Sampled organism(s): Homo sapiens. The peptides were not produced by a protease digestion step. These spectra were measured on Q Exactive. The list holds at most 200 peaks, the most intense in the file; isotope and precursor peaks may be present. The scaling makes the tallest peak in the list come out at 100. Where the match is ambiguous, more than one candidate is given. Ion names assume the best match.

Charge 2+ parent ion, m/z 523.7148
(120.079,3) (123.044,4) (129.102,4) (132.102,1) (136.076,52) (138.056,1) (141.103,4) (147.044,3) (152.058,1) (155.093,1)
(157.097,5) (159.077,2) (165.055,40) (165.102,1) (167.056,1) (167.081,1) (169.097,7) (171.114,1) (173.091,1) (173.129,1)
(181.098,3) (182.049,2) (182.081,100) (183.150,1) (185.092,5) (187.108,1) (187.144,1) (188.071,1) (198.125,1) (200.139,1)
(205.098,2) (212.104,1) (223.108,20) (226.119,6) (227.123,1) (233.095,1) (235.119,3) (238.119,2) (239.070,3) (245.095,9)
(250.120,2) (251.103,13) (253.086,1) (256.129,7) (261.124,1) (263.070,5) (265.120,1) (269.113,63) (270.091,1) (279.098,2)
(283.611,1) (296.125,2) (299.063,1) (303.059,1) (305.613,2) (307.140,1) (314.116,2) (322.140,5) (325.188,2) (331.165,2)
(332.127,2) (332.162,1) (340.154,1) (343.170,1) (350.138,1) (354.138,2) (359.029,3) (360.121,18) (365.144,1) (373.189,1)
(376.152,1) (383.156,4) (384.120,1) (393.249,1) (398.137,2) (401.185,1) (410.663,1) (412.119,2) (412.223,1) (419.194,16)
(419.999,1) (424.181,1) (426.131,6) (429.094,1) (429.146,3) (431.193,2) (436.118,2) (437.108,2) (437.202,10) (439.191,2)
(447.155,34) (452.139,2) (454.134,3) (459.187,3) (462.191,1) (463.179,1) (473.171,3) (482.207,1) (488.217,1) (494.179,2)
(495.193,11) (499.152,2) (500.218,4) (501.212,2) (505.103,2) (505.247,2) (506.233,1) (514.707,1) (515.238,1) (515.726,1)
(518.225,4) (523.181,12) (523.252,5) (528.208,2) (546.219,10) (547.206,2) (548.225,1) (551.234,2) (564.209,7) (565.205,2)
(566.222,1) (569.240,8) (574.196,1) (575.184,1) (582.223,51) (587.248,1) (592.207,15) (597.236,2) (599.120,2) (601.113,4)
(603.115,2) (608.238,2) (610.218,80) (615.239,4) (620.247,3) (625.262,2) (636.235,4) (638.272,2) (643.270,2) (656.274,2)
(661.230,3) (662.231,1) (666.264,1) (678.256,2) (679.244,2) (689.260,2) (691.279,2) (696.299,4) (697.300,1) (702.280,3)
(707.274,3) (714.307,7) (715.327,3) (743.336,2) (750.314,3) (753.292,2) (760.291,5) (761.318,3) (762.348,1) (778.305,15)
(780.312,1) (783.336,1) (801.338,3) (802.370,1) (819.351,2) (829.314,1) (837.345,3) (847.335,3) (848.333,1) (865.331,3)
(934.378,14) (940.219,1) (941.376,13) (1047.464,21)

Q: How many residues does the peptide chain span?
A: 9 residues in total.

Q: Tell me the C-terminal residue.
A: Y (tyrosine).

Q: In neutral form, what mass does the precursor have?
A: 1045.415 Da; that is (m/z − 1.00728) times 2.

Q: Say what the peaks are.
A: 182.081 y1 +Y, 269.113 y2 +S, 340.154 y3 +A, 437.202 y4 +P, 185.092 b2 +SP, 332.127 b3 +M(+15.99), 447.155 b4 +D, 610.218 b5 +Y, 707.274 b6 +P, 778.305 b7 +A, 865.331 b8 +S, 251.103 y2-H2O, 322.140 y3-H2O, 419.194 y4-H2O, 941.376 y8-H2O, 167.081 b2-H2O, 314.116 b3-H2O, 383.156 b4-CH4SO, 429.146 b4-H2O, 546.219 b5-CH4SO, 592.207 b5-H2O, 643.270 b6-CH4SO, 689.260 b6-H2O, 714.307 b7-CH4SO, 760.291 b7-H2O, 801.338 b8-CH4SO, 847.335 b8-H2O, 157.097 a2, 582.223 a5, 750.314 a7, 837.345 a8, 514.707 p-H2O^2, 141.103 int PA-CO, 159.077 int AS, 169.097 int PA, 238.119 int PAS-H2O, 245.095 int PM(+15.99), 256.129 int PAS, 261.124 int YP, 263.070 int M(+15.99)D, 279.098 int DY, 332.162 int YPA, 360.121 int PM(+15.99)D, 376.152 int DYP, 426.131 int M(+15.99)DY, 691.279 int PM(+15.99)DYPA, 136.076 immonium Y, 848.333 b8-H2O 13C

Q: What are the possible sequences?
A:
1. SPM(+15.99)DYPASY [99%]